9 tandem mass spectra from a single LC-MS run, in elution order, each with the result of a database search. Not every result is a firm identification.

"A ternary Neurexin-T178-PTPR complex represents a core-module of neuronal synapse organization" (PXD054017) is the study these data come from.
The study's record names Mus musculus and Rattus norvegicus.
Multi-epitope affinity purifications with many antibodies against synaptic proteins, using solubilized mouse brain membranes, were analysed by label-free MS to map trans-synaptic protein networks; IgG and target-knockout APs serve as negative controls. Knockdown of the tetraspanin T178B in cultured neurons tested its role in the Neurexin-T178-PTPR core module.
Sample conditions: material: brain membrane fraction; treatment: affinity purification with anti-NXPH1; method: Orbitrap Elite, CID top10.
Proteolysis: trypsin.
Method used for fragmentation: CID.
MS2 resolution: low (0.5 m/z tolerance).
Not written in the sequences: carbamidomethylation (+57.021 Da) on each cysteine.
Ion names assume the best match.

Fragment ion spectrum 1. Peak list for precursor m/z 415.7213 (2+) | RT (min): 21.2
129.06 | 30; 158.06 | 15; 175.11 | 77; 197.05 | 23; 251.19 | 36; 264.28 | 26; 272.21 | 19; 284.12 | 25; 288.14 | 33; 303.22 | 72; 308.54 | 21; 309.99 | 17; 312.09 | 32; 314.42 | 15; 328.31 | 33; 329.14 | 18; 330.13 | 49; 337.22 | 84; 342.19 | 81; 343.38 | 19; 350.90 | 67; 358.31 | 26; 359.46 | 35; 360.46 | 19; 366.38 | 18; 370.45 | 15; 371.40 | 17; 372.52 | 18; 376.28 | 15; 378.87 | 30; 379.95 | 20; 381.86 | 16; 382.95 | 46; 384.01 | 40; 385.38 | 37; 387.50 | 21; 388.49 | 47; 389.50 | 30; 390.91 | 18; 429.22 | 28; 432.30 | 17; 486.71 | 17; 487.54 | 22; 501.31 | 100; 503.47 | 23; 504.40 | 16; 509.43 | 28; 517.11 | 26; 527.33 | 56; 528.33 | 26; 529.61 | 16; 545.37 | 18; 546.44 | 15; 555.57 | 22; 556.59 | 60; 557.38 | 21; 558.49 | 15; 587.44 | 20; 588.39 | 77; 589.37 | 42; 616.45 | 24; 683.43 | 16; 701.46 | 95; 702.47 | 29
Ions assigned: {"158.06": "b1", "175.11": "y1", "197.05": "b2-H2O", "251.19": "y4(2+)", "303.22": "y2", "312.09": "b3-H2O", "330.13": "b3", "337.22": "y6(2+)", "429.22": "b4", "501.31": "y4", "616.45": "y5"}
First choice: (+27.99)-EGDVVKR
P(correct): 0.75
Neutral mass: 829.428 Da

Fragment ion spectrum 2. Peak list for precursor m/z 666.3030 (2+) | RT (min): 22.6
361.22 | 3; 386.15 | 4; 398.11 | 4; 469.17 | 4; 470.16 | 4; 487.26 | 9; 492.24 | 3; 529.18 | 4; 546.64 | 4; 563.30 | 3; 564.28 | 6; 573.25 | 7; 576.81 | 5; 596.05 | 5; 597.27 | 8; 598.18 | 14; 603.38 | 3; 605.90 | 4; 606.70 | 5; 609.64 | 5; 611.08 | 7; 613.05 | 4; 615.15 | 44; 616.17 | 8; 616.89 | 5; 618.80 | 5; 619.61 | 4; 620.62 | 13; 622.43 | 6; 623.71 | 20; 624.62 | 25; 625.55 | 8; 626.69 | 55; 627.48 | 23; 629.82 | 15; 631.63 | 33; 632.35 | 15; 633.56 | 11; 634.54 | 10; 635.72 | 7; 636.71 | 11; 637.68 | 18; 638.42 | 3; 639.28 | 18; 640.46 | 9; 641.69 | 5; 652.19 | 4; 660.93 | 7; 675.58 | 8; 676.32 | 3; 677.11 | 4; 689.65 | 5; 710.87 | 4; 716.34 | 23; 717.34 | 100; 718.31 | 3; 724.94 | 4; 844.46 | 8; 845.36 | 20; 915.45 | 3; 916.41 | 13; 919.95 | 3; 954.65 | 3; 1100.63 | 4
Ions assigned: {"361.22": "y3", "398.11": "b4-H2O", "469.17": "b5-H2O", "470.16": "b5-NH3", "487.26": "b5", "492.24": "y4", "573.25": "y10(2+)", "597.27": "b6-H2O", "598.18": "b6-NH3", "615.15": "b6", "616.17": "b6 isotope", "717.34": "y6", "718.31": "y6 isotope", "845.36": "y7", "916.41": "y8"}
First choice: ADTQAQPQMQ(+0.98)GR
P(correct): 0.95
Protein match: Protein bassoon (Bsn, O88737)
Neutral mass: 1330.591 Da

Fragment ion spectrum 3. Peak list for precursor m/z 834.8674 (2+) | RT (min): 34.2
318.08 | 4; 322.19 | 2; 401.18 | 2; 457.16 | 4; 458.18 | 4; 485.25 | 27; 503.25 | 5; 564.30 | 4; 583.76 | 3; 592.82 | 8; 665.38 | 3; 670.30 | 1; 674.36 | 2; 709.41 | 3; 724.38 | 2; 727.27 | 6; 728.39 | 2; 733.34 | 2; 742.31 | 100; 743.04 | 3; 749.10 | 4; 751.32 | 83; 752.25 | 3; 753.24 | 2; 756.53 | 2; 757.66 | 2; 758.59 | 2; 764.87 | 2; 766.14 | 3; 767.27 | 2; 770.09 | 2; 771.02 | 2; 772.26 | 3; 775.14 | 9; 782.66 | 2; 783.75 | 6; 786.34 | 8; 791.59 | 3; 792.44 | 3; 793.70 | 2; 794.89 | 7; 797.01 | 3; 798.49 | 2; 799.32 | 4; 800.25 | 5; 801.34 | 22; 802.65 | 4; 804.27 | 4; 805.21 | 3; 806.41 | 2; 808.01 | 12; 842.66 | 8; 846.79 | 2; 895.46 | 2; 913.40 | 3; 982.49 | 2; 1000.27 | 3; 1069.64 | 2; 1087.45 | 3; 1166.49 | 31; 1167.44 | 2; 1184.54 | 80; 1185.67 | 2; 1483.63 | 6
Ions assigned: none
First choice: no reliable match
Neutral mass: 1667.720 Da

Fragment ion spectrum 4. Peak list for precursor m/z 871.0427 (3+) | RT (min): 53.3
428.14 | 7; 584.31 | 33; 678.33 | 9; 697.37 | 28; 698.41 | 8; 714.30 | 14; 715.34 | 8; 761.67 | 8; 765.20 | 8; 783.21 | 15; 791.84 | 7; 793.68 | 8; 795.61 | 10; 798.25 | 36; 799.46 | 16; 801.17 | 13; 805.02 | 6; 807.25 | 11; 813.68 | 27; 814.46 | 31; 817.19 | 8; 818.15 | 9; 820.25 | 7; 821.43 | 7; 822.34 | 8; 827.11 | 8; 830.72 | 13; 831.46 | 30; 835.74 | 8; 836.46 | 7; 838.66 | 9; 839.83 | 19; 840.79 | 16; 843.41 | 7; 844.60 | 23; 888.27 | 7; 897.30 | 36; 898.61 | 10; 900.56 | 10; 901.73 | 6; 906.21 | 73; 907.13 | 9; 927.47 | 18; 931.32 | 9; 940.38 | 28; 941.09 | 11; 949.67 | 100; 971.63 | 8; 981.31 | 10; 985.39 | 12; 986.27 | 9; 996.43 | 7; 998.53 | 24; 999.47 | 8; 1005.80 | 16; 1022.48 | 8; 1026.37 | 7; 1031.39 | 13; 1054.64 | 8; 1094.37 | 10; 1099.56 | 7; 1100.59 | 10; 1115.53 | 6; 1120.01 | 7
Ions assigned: {"584.31": "y6", "697.37": "y7", "698.41": "y7 isotope", "714.30": "b6", "715.34": "b6 isotope", "798.25": "y8 or b15-H2O(2+)", "805.02": "y16-H2O(2+)", "807.25": "b15(2+)", "906.21": "y18(2+)", "927.47": "y9", "949.67": "y19(2+)", "985.39": "b9", "986.27": "b9 isotope", "998.53": "y10", "999.47": "y10 isotope", "1100.59": "b21(2+)", "1120.01": "b22-H2O(2+)"}
First choice: SSCSEYSPSPSLDSEAETLDGGPT(-18.01)R
P(correct): 0.15
Not ruled out: SSCSEYSPSPSLDSEAETLD(-18.01)GGPTR, probability 0.15; SSCSEYSPSPSLDSEAET(-18.01)LDGGPTR, probability 0.05
Too few site-determining ions to place the modification firmly.
Neutral mass: 2610.106 Da

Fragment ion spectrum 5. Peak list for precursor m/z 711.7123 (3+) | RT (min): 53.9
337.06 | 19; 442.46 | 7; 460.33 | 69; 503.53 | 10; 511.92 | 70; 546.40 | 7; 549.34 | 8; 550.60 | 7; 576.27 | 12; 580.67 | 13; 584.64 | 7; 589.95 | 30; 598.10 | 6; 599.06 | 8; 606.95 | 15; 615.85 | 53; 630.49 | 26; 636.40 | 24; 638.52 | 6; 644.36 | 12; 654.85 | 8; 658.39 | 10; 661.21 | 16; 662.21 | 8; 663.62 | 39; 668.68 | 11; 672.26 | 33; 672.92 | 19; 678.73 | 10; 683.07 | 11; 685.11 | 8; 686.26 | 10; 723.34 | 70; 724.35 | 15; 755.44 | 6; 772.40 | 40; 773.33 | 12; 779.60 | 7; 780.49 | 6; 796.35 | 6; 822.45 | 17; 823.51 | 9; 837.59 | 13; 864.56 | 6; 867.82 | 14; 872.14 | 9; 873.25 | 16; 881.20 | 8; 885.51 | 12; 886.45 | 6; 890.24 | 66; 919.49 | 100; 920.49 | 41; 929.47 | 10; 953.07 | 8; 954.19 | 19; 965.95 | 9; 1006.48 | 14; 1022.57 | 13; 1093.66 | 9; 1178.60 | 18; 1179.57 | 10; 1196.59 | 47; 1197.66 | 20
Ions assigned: none
First choice: none found
Neutral mass: 2132.115 Da

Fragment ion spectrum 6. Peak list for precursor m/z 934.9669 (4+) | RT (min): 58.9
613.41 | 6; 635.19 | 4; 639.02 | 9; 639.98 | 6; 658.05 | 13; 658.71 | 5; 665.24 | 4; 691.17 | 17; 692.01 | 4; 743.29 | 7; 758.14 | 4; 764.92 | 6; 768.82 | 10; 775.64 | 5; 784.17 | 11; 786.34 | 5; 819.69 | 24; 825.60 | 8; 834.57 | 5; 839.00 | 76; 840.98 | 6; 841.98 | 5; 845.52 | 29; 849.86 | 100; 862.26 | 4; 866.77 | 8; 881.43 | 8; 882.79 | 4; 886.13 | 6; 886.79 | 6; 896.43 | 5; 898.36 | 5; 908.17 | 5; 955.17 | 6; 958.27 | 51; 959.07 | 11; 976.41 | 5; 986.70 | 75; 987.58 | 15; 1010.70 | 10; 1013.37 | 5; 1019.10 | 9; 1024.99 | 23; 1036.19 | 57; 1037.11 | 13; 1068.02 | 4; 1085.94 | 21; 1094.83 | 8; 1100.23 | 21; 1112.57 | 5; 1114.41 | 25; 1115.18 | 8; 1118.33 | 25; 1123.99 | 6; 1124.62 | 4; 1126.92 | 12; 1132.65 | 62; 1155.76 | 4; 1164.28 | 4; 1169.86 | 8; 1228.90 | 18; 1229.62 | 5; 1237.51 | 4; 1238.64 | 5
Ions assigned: {"665.24": "b6", "958.27": "y17(2+)", "976.41": "b9", "1036.19": "y19(2+) or b20(2+)", "1085.94": "y20(2+)", "1100.23": "y30(3+)", "1114.41": "y21(2+)", "1132.65": "y31(3+)"}
First choice: DPEPPEPLTFRTQGVVGPGPHEEQRPYPQ(+0.98)GLPGR selected as M+1
P(correct): 0.30
Not ruled out: DPEPPEPLTFRTQGVVGPGPHEEQ(+0.98)RPYPQGLPGR selected as M+1, probability 0.25; DPEPPEPLTFRTQ(+0.98)GVVGPGPHEEQRPYPQGLPGR selected as M+1, probability 0.05
Neutral mass: 3735.838 Da (M+1 peak)

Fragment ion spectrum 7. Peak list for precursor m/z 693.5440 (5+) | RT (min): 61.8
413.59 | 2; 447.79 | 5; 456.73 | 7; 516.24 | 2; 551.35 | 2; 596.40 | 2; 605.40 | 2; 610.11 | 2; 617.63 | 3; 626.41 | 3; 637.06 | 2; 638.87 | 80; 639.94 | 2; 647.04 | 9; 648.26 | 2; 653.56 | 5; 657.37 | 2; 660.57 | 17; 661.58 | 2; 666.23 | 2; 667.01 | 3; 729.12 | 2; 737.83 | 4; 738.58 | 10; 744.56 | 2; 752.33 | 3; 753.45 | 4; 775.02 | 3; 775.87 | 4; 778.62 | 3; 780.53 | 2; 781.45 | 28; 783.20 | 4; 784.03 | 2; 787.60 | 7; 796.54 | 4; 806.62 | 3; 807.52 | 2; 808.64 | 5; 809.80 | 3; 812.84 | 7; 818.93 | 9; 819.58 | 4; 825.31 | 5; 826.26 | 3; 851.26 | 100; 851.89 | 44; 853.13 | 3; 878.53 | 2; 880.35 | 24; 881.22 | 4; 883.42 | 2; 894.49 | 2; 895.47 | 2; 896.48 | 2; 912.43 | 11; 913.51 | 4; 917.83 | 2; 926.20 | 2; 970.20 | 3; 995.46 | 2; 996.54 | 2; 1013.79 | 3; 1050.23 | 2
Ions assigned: {"647.04": "y16(3+)", "781.45": "y20(3+)", "818.93": "y21(3+)", "851.26": "y22(3+)", "880.35": "y23(3+)", "912.43": "b9", "913.51": "b9 isotope"}
First choice: SKTPPSNLSPIEDASPTEELRQAAEMEELHR selected as M+1
P(correct): 0.80
Neutral mass: 3462.684 Da (M+1 peak)

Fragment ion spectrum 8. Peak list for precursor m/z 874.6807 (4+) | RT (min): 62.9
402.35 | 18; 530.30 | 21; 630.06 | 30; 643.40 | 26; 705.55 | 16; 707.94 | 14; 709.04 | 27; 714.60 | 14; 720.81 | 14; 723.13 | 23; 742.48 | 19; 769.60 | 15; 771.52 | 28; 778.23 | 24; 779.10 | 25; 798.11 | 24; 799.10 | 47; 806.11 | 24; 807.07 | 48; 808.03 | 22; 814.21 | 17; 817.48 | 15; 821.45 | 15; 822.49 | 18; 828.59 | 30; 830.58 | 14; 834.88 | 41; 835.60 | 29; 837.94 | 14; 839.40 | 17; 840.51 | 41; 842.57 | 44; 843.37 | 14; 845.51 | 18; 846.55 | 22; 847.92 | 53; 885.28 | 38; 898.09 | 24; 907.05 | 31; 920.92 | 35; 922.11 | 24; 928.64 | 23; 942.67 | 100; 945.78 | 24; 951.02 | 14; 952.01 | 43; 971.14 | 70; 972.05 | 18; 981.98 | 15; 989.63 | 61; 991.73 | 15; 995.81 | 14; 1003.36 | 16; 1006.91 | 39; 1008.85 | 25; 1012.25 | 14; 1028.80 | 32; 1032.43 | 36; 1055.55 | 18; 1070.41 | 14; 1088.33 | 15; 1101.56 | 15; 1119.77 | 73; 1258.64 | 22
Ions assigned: {"402.35": "y4", "530.30": "y5", "630.06": "y13(2+)", "643.40": "y6", "714.60": "y7", "742.48": "b13(2+)", "771.52": "y8", "799.10": "b14(2+)", "807.07": "y17(2+)", "842.57": "y18(2+) or b15(2+)", "907.05": "y19(2+) or b16(2+)", "942.67": "b17(2+)", "952.01": "b28(3+)", "971.14": "b18(2+)", "989.63": "b29(3+)", "1006.91": "y21(2+)", "1032.43": "b30(3+)", "1119.77": "b21(2+)", "1258.64": "y13"}
First choice: RLPHN(+0.98)ATTGYEELLSEAGPAEPTDSSGALQGGLR
P(correct): 0.70
Neutral mass: 3494.694 Da

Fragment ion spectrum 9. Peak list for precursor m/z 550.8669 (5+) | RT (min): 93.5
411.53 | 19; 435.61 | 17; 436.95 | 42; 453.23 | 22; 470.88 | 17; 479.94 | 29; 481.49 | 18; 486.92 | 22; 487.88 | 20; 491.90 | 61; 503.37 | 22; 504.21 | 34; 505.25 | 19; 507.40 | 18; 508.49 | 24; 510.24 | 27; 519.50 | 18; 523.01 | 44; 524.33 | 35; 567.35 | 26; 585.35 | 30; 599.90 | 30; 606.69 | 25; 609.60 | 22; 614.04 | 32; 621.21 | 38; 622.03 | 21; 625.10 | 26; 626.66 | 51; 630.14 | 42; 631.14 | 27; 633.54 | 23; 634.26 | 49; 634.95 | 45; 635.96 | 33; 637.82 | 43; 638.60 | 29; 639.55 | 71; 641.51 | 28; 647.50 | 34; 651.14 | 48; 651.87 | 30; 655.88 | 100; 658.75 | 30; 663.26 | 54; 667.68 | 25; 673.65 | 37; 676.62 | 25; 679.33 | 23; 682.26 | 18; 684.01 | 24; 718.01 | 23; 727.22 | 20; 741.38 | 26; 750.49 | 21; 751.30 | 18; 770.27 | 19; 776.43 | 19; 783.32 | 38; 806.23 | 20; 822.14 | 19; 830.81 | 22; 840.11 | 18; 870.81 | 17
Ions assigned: none
First choice: none found
Neutral mass: 2749.298 Da